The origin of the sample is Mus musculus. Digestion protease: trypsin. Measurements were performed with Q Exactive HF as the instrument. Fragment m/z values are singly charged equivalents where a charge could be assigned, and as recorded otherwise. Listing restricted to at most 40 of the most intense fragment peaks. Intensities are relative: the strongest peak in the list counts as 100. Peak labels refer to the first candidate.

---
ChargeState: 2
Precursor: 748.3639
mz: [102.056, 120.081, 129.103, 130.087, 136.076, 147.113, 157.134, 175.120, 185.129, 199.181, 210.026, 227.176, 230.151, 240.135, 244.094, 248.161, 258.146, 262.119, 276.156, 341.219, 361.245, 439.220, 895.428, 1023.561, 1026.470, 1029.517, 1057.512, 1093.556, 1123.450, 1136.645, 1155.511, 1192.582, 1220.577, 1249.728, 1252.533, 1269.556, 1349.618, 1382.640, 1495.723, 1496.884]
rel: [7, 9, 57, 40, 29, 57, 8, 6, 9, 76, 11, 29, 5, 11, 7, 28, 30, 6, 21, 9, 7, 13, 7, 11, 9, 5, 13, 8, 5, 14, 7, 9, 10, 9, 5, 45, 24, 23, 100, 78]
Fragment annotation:
  147.11 y1
  276.16 y2
  439.22 y3
  895.43 y6
  1026.47 y7
  1155.51 y8
  1269.56 y9
  1382.64 y10
  227.18 b2
  341.22 b3
  1057.51 b8
  1220.58 b9
  1349.62 b10
  129.10 y1-H2O
  130.09 y1-NH3
  258.15 y2-H2O
  1252.53 y9-NH3
  199.18 a2
  1029.52 a8
  1192.58 a9
  1495.72 prec
  244.09 int. NE
  102.06 Imm-E
  136.08 Imm-Y
Interpretation: ILNEMRD(+57.02)QYEK (likely, 70%)